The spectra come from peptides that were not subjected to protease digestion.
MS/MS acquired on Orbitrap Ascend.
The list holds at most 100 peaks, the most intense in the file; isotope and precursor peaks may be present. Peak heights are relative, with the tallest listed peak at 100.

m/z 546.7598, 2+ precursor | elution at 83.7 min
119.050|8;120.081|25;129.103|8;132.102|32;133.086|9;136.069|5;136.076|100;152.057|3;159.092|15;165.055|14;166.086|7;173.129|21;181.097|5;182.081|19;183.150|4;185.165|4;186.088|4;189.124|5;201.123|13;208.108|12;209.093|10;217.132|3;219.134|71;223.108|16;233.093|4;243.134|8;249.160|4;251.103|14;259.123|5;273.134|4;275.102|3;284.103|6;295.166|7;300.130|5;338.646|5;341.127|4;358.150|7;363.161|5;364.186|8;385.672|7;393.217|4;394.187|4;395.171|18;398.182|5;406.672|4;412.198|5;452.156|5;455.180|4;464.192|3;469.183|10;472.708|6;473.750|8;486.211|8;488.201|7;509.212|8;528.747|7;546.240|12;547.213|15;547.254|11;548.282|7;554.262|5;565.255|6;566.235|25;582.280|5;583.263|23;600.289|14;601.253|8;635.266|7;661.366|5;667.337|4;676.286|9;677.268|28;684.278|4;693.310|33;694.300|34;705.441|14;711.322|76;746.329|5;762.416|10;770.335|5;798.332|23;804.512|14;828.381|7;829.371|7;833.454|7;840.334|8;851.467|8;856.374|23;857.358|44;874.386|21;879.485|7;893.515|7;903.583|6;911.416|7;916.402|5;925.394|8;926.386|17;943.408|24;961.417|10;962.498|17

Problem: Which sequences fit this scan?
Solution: {"QPWNGQYSL": 0.99}

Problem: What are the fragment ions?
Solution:
mz,ion
132.102,y1
219.134,y2
412.198,b3
583.263,b5
711.322,b6
874.386,b7
961.417,b8
201.123,y2-H2O
364.186,y3-H2O
208.108,b2-H2O
209.093,b2-NH3
394.187,b3-H2O
395.171,b3-NH3
509.212,b4-NH3
565.255,b5-H2O
566.235,b5-NH3
693.310,b6-H2O
694.300,b6-NH3
856.374,b7-H2O
857.358,b7-NH3
943.408,b8-H2O
186.088,int. GQ
223.108,int. YS-CO
233.093,int. YS-H2O
251.103,int. YS
300.130,int. NGQ
358.150,int. WNG
398.182,int. PWN
486.211,int. WNGQ
746.329,int. PWNGQY
136.076,Imm-Y
159.092,Imm-W

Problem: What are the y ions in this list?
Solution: y1 and y2.

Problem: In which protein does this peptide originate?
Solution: WD repeat-containing protein 11 (WDR11, Q9BZH6), residues 862 to 870.

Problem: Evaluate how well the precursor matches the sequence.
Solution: The calculated m/z is 546.7591, so the error is +1.3 ppm.

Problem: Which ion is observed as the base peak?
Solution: Peak at m/z 136.076, assigned Imm-Y: the immonium ion of tyrosine.